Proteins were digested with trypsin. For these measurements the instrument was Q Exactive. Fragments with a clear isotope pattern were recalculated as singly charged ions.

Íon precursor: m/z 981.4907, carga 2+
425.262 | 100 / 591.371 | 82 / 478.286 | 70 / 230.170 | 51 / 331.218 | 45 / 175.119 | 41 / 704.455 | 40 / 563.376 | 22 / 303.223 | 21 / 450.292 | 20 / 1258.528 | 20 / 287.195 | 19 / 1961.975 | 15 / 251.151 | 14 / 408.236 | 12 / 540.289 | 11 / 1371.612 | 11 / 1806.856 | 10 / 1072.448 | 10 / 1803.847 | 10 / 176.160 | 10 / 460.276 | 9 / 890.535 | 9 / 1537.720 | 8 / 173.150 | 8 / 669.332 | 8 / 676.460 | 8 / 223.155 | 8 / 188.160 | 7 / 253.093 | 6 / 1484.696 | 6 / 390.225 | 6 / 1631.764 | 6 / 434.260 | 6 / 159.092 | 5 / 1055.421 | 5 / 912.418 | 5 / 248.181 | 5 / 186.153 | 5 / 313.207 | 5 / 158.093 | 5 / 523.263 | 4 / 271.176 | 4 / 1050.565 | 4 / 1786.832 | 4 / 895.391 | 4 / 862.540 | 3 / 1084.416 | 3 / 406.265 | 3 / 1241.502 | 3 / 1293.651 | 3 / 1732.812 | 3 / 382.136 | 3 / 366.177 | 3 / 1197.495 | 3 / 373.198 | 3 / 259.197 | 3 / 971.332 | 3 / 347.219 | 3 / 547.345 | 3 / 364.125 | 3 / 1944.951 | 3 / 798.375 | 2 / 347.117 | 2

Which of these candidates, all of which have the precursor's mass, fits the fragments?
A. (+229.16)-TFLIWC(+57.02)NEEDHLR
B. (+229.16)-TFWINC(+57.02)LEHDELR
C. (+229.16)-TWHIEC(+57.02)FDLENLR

The answer is A.

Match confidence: 0.99
Identified fragments: 158.09 is y1-NH3, 159.09 is immonium W, 175.12 is y1, 223.16 is int HL-CO, 230.17 is cleaved tag, 251.15 is int HL, 253.09 is int DH, 271.18 is y2-NH3, 303.22 is a1, 331.22 is b1, 347.12 is int WC(+57.02), 364.13 is int EDH-H2O, 366.18 is int DHL, 382.14 is int EDH, 408.24 is y3-NH3, 425.26 is y3, 450.29 is a2, 460.28 is b2-H2O, 478.29 is b2, 523.26 is y4-NH3, 540.29 is y4, 563.38 is a3, 591.37 is b3, 669.33 is y5, 676.46 is a4, 704.46 is b4, 798.38 is y6, 862.54 is a5, 890.54 is b5, 895.39 is y7-NH3, 912.42 is y7, 1050.57 is b6, 1055.42 is y8-NH3, 1072.45 is y8, 1241.50 is y9-NH3, 1258.53 is y9, 1293.65 is b8, 1371.61 is y10, 1484.70 is y11, 1537.72 is b10, 1631.76 is y12, 1961.98 is parent